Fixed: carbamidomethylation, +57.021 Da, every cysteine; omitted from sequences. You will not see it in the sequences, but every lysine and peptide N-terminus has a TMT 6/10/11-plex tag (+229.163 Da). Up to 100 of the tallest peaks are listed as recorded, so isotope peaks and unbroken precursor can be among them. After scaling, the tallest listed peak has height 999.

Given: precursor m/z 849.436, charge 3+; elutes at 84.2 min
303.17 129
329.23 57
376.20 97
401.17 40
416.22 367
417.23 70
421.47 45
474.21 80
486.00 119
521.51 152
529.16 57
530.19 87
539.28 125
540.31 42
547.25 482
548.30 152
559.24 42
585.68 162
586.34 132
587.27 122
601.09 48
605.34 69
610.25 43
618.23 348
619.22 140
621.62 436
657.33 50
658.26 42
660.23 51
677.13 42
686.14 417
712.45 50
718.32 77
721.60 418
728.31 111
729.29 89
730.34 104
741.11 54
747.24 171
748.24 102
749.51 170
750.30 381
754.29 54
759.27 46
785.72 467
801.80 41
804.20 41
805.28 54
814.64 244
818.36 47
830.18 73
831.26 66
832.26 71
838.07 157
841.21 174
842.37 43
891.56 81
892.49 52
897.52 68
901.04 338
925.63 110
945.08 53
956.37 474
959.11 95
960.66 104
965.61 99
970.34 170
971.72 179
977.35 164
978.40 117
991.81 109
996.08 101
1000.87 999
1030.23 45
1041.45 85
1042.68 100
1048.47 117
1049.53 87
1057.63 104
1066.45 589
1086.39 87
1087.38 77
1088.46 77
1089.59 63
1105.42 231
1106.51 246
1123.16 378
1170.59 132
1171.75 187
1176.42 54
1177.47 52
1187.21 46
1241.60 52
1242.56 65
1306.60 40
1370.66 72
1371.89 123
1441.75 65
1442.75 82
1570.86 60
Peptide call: VSLQALEAEAEAGAETEAMLQR
Est. probability: 99%
Modified residues: only the fixed ones | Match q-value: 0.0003 | Source protein: NHS-like protein 3 (NHSL3, Q9P206)
Ion assignments: y2 (303.17), b1 (329.23), b2 or y3 (416.22), y4-NH3 (530.19), y4 (547.25), y4 13C (548.30), y5 (618.23), y5 13C (619.22), b4 (657.33), b11 2+ (686.14), b12-H2O 2+ (712.45), b12 2+ (721.60), b5 (728.31), y6-NH3 (730.34), y6 (747.24), y6 13C (748.24), b13 2+ (750.30), b14 2+ (785.72), b16-H2O 2+ (891.56), b7 (970.34), y8 (977.35), y8 13C (978.40), b18 2+ (1000.87), b8 (1041.45), y9 (1048.47), y9 13C (1049.53), y20 2+ or b19 2+ (1066.45), y10 (1105.42), b9 (1170.59), y11 (1176.42), b10 (1241.60), b11 (1370.66), b12 (1441.75)

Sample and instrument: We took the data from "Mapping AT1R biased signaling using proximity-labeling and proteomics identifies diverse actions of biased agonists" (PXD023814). Biological source: Homo sapiens. Conditions of this sample: material: cells (streptavidin-enriched proximity-labeled proteins); genotype: doxycycline-inducible AT1R-APEX overexpression; extract: biotin-streptavidin enrichment; method: TMT multiplexed labeling, Orbitrap. The enzyme used for digestion was trypsin. Fragmentation type: CID. Fragments were measured at unit resolution, so match them within 0.5 m/z.